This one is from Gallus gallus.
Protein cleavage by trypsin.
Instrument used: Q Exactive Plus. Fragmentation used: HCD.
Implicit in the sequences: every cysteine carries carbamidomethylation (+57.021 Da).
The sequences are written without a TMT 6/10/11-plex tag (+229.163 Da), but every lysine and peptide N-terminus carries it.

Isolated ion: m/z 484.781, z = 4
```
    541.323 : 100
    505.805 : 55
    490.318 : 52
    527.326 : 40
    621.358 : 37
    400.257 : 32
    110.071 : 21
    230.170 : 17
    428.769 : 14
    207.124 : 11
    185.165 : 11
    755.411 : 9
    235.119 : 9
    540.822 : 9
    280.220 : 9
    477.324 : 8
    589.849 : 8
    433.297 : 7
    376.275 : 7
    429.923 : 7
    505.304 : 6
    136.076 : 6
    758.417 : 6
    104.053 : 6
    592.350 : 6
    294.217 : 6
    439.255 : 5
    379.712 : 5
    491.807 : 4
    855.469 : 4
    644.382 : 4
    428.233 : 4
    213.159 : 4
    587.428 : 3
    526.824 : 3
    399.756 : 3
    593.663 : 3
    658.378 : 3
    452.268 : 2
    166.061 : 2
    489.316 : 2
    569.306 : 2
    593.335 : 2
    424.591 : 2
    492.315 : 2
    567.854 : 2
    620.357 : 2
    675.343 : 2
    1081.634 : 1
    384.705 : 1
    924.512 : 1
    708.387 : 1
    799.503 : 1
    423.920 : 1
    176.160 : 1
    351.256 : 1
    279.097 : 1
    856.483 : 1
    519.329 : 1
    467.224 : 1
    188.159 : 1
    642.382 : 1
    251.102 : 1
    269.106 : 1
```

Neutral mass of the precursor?
(m/z − 1.00728) × 4 = 1935.095 Da.

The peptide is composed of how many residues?
Its length is 13 residues.

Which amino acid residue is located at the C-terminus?
The residue is lysine (K).

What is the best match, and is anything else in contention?
KPDGPGAPHMGGK
Assignment confidence: high, 99%

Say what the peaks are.
104.053,immonium M
110.071,immonium H
207.124,internal PH-CO
230.170,intact tag
235.119,internal PH
269.106,internal HM
294.217,b1 2+
376.275,y1
379.712,y5 2+
400.257,b3 2+
428.233,y6 2+
428.769,b4 2+
433.297,y2
439.255,b9 3+
490.318,y3
505.805,b6 2+
541.323,b7 2+
569.306,y10 2+
587.428,b1
589.849,b8 2+
621.358,y4
658.378,b9 2+
675.343,y12 2+
758.417,y5
799.503,b3
855.469,y6
1081.634,b7

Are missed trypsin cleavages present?
No site was missed.

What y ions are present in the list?
y1, y2, y3, y4, y5, y6, y10 and y12.